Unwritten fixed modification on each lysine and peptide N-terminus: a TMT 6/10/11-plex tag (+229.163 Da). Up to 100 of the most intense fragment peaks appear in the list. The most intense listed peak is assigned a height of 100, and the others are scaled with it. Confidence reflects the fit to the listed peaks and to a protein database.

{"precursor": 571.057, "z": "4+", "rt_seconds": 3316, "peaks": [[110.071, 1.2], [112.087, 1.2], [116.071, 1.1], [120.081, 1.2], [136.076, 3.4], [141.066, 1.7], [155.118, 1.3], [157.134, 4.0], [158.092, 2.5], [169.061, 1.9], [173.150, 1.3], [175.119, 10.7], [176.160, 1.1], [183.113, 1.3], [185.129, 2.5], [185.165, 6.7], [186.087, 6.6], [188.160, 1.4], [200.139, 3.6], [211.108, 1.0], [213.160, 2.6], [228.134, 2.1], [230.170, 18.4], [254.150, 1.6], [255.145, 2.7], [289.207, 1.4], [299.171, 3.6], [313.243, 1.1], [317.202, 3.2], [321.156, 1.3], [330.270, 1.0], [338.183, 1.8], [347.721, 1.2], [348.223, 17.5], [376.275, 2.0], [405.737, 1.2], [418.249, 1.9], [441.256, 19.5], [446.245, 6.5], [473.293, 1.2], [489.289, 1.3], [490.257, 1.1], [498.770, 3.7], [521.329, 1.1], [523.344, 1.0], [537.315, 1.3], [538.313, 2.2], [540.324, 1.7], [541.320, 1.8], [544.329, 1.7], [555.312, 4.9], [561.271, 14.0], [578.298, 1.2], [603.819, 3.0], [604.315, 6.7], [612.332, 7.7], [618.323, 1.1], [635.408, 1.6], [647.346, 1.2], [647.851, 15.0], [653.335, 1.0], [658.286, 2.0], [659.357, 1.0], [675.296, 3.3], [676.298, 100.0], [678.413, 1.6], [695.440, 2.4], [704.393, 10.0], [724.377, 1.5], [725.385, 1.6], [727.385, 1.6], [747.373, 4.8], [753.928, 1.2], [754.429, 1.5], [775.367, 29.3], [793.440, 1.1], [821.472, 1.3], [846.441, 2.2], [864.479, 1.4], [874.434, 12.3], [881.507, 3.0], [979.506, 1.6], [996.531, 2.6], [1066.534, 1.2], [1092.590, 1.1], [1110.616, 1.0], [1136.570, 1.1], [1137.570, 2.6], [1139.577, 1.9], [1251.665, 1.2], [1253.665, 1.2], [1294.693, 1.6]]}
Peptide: SEDDVVIANLDADKYR
How sure: 0.99
PTMs: only the fixed ones
Chemical formula: C93[13C]8H163N23[15N]2O34
Calculated mass: 2280.2003 Da
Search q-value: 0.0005
From protein: protein disulfide-isomerase (KIW84_064444, A0A9D4WBQ9)
Protein positions: 194-209
Organism: Pisum sativum
Neutral mass: 2280.199 Da
Order taken from the database: none
Assignments: 112.09 -> immonium R-NH3 | 136.08 -> immonium Y | 157.13 -> int(IA-CO) | 158.09 -> y1-NH3 | 175.12 -> y1 | 185.13 -> int(IA) | 185.17 -> int(VI-CO) | 186.09 -> int(AN) | 200.14 -> int(NL-CO) | 213.16 -> int(VI) | 228.13 -> int(NL) | 230.17 -> tag ion | 289.21 -> a1 | 299.17 -> int(IAN) | 317.20 -> b1 | 321.16 -> y2-NH3 | 338.18 -> y2 | 348.22 -> y3++ | 405.74 -> y4++ | 418.25 -> a2 | 441.26 -> y5++ | 446.25 -> b2 | 473.29 -> int(DK) | 490.26 -> y6-NH3++ | 498.77 -> y6++ | 521.33 -> int(KY) | 544.33 -> int(ADK) | 555.31 -> y7++ | 561.27 -> b3 | 603.82 -> y8-NH3++ | 612.33 -> y8++ | 647.85 -> y9++ | 658.29 -> b4-H2O | 659.36 -> int(DADK) | 676.30 -> b4 | 678.41 -> y3-NH3 | 695.44 -> y3 | 704.39 -> y10++ | 747.37 -> a5 | 753.93 -> y11++ | 754.43 -> y11++ iso1 | 775.37 -> b5 | 793.44 -> y4-NH3 | 846.44 -> a6 | 864.48 -> y5-NH3 | 874.43 -> b6 | 881.51 -> y5 | 979.51 -> y6-NH3 | 996.53 -> y6 | 1092.59 -> y7-NH3 | 1294.69 -> y9

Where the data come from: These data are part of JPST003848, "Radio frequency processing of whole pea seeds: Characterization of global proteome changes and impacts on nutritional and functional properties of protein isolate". The sample was obtained from Lathyrus oleraceus subsp. oleraceus. Experimental condition: material: seed protein isolate. Digestion enzyme: trypsin. MS2 spectra: HCD, acquired on Q Exactive.